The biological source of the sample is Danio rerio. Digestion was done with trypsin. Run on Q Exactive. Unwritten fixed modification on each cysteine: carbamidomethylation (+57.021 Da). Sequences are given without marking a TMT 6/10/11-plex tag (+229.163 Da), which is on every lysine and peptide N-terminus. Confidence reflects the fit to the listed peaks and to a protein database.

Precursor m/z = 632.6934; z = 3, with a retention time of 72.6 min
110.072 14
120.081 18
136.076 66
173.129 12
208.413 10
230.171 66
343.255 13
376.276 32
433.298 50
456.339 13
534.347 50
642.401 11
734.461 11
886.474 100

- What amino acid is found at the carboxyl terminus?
  Residue: lysine (K).

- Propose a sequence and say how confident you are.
  LLADEDYLTVTGK [firm, 99%]

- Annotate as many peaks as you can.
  [(376.276, "y1"), (433.298, "y2"), (534.347, "y3"), (734.461, "y5"), (343.255, "b1"), (456.339, "b2"), (642.401, "b4"), (886.474, "b6"), (136.076, "imm. Y"), (230.171, "cleaved tag")]

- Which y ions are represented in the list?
  y1, y2, y3 and y5.

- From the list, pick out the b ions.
  b1, b2, b4 and b6.